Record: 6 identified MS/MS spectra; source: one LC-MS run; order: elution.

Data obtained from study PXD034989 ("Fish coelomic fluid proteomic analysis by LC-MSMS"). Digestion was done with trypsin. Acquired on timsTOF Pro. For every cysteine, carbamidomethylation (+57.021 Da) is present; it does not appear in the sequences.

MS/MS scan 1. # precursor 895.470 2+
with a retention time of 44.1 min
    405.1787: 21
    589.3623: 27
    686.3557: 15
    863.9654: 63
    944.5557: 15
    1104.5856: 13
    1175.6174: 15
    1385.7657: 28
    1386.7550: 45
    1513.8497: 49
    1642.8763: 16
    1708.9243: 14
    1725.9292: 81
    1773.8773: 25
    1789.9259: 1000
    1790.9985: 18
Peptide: M[Oxidation]EKPLACGQAVSITIR (prob. 90%)
Modifications: oxidation on M1; Theoretical neutral mass: 1788.9226 Da; Explained intensity: 83%; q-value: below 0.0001
Ion assignments:
* 589.3623 = y5
* 944.5557 = y9
* 1104.5856 = y10
* 1175.6174 = y11
* 1385.7657 = y13
* 1513.8497 = y14
* 1642.8763 = y15
* 405.1787 = b3
* 686.3557 = b6
* 1789.9259 = precursor

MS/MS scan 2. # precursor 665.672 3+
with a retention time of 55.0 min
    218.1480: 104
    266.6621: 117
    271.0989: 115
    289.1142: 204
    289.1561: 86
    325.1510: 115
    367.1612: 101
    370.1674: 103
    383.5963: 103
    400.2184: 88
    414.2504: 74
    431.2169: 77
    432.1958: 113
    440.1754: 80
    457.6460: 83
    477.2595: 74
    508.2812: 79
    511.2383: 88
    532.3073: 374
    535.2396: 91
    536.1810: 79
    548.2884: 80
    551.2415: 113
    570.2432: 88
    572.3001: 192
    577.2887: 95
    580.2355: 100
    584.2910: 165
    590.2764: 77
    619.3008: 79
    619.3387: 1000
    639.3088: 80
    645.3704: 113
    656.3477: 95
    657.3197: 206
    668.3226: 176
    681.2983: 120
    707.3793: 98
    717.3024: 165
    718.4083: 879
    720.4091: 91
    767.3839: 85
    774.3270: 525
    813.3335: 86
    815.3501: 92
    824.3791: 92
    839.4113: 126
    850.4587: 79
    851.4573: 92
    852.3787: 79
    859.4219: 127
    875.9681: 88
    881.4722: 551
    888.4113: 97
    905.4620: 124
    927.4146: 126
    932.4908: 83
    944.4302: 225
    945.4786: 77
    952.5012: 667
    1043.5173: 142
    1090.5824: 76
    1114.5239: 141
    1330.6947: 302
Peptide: DKDQTEGLGVAYVSNSIAK (prob. 99%)
Modifications: none; Theoretical neutral mass: 1993.9956 Da; Explained intensity: 52%; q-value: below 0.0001
Ion assignments:
* 218.1480 = y2
* 532.3073 = y5
* 266.6621 = y5++
* 619.3387 = y6
* 718.4083 = y7
* 881.4722 = y8
* 952.5012 = y9
* 717.3024 = b6
* 774.3270 = b7
* 944.4302 = b9
* 1114.5239 = b11
* 639.3088 = b12++
* 1090.5824 = y11-H2O
* 570.2432 = b5-H2O
* 927.4146 = b9-NH3
* 824.3791 = b16-NH3++
* 289.1142 = SNS internal

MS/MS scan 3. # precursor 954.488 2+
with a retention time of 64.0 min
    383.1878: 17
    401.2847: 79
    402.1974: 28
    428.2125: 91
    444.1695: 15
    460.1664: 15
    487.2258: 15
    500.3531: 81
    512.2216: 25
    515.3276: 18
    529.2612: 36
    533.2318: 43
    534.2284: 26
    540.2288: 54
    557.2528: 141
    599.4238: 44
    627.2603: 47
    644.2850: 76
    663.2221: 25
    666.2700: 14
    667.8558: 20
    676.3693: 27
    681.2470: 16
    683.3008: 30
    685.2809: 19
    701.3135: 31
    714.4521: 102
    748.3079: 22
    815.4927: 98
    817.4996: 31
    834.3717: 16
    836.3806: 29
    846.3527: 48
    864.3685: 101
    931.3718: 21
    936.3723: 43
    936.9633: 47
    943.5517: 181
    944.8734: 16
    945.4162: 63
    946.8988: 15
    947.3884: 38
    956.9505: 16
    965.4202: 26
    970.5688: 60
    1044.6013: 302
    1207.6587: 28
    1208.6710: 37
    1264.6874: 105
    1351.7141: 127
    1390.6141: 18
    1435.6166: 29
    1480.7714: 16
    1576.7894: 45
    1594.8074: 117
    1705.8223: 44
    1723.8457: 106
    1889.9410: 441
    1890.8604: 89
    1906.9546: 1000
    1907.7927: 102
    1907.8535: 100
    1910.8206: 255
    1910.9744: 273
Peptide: ALENESGYTQTDVVLLR (prob. 99%)
Modifications: none; Theoretical neutral mass: 1906.9636 Da; Explained intensity: 44%; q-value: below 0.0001; Protein match: Mucin-2-like (LOC115197281, A0A673W8Y9)
Ion assignments:
* 401.2847 = y3
* 500.3531 = y4
* 599.4238 = y5
* 714.4521 = y6
* 815.4927 = y7
* 943.5517 = y8
* 1044.6013 = y9
* 1207.6587 = y10
* 1264.6874 = y11
* 1351.7141 = y12
* 676.3693 = y12++
* 1480.7714 = y13
* 1594.8074 = y14
* 1723.8457 = y15
* 428.2125 = b4
* 557.2528 = b5
* 644.2850 = b6
* 701.3135 = b7
* 864.3685 = b8
* 965.4202 = b9
* 667.8558 = y12-NH3++
* 1576.7894 = y14-H2O
* 1705.8223 = y15-H2O
* 540.2288 = b5-NH3
* 627.2603 = b6-NH3
* 683.3008 = b7-H2O
* 846.3527 = b8-H2O
* 1390.6141 = b13-H2O
* 529.2612 = a5
* 836.3806 = a8
* 460.1664 = ENES internal
* 1208.6710 = y10 isotope

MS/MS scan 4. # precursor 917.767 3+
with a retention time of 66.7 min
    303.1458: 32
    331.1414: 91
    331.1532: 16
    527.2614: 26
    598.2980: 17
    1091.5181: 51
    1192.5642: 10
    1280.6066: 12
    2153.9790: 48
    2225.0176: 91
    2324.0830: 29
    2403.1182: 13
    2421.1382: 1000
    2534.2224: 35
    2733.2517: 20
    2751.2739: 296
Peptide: CGIPVASQCIDGTLSTPECFKEPGK (prob. 90%)
Modifications: only the fixed ones; Theoretical neutral mass: 2750.2714 Da; Explained intensity: 97%; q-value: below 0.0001
Ion assignments:
* 1091.5181 = y9
* 1192.5642 = y10
* 2153.9790 = y19
* 2225.0176 = y20
* 2324.0830 = y21
* 2421.1382 = y22
* 2534.2224 = y23
* 331.1414 = b3
* 527.2614 = b5
* 598.2980 = b6
* 2403.1182 = y22-H2O
* 303.1458 = a3
* 2751.2739 = precursor

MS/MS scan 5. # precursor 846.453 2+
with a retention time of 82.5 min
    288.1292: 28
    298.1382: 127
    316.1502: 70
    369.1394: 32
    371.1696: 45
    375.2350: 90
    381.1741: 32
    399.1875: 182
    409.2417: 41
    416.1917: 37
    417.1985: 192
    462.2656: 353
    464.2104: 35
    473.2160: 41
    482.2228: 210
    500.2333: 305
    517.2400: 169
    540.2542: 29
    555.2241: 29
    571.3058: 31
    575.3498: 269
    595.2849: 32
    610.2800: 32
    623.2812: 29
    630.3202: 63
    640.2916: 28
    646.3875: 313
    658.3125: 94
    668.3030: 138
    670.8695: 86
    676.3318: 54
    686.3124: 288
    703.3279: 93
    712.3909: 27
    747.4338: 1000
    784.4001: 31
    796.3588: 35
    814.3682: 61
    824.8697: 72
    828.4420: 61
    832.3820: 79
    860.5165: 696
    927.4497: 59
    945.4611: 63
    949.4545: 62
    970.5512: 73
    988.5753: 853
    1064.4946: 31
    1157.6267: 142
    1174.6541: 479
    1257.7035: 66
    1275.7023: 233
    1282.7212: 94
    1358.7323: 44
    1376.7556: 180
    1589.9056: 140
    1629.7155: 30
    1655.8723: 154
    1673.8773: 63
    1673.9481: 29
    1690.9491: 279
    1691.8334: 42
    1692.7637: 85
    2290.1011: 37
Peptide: DSITTWQITAISLSR (prob. 99%)
Modifications: none; Theoretical neutral mass: 1690.8890 Da; Explained intensity: 71%; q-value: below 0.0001; Protein match: Complement C3 (LOC115177199, A0A674DTC4)
Ion assignments:
* 375.2350 = y3
* 462.2656 = y4
* 575.3498 = y5
* 646.3875 = y6
* 747.4338 = y7
* 860.5165 = y8
* 988.5753 = y9
* 1174.6541 = y10
* 1275.7023 = y11
* 1376.7556 = y12
* 316.1502 = b3
* 417.1985 = b4
* 832.3820 = b7
* 945.4611 = b8
* 1157.6267 = y10-NH3
* 1358.7323 = y12-H2O
* 298.1382 = b3-H2O
* 399.1875 = b4-H2O
* 500.2333 = b5-H2O
* 686.3124 = b6-H2O
* 814.3682 = b7-H2O
* 927.4497 = b8-H2O
* 416.1917 = TWQ internal
* 517.2400 = TTWQ internal

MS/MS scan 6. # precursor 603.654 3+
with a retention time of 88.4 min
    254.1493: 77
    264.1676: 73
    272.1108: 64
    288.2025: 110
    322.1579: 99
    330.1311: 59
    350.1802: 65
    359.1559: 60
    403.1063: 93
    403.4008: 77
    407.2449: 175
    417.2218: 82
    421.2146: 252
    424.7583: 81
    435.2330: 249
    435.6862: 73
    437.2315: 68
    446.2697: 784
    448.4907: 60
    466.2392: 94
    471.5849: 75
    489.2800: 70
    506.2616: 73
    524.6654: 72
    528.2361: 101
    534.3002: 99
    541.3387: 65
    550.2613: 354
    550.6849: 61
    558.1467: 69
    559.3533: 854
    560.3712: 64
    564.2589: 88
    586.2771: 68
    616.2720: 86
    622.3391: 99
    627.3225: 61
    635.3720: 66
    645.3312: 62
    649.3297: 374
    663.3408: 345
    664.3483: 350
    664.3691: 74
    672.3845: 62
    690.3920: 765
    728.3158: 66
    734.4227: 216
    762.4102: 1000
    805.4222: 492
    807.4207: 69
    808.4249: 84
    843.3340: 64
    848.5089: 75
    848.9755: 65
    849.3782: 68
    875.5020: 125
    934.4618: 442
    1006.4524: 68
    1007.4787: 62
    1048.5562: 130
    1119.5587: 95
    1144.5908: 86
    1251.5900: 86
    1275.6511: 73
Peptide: IPSHVEVIEDMLSALR (prob. 99%)
Modifications: none; Theoretical neutral mass: 1807.9502 Da; Explained intensity: 64%; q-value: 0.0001; Protein match: Anti-Mullerian hormone (amh, A0A674BJD0)
Ion assignments:
* 288.2025 = y2
* 446.2697 = y4
* 559.3533 = y5
* 690.3920 = y6
* 805.4222 = y7
* 934.4618 = y8
* 1275.6511 = y11
* 435.2330 = b4
* 534.3002 = b5
* 663.3408 = b6
* 762.4102 = b7
* 875.5020 = b8
* 1119.5587 = b10
* 541.3387 = y5-H2O
* 672.3845 = y6-H2O
* 417.2218 = b4-H2O
* 645.3312 = b6-H2O
* 421.2146 = PSHV internal
* 550.2613 = PSHVE internal
* 649.3297 = PSHVEV internal